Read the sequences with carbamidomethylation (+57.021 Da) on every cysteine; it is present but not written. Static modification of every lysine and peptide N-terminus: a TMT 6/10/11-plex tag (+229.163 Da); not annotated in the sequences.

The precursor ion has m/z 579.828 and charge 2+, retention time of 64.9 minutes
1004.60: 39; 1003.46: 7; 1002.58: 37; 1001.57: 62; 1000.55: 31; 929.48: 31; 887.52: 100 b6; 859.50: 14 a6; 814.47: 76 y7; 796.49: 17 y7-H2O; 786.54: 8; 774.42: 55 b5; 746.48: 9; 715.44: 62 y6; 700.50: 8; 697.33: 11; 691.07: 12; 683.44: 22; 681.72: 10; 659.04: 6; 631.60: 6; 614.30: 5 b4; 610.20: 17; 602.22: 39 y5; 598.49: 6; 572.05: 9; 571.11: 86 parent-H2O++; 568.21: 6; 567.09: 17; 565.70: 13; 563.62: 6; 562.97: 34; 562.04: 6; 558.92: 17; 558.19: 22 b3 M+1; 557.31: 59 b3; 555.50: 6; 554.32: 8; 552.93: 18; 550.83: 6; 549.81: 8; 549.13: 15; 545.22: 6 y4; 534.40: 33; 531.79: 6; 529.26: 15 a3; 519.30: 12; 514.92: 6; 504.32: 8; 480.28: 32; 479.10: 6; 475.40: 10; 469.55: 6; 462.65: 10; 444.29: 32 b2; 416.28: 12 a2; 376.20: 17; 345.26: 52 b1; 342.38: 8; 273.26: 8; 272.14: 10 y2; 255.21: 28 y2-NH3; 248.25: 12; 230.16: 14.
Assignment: DVIGCLPR [0.99]
Formula: C47[13C]4H88N13[15N]O14S
Calculated monoisotopic mass: 1157.6430 Da
Source protein: Arf-GAP with Rho-GAP domain, ANK repeat and PH domain-containing protein 3 (ARAP3, Q8WWN8)
Position in protein: 1018-1025
Species: Homo sapiens
Observed mass: 1157.641 Da
Order not shown by the fragments: P7-R8

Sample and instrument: Material from Homo sapiens was analysed. Proteolysis was carried out with trypsin. MS/MS on Orbitrap Fusion Lumos, fragmentation by CID. Fragments were measured at unit resolution, so match them within 0.5 m/z.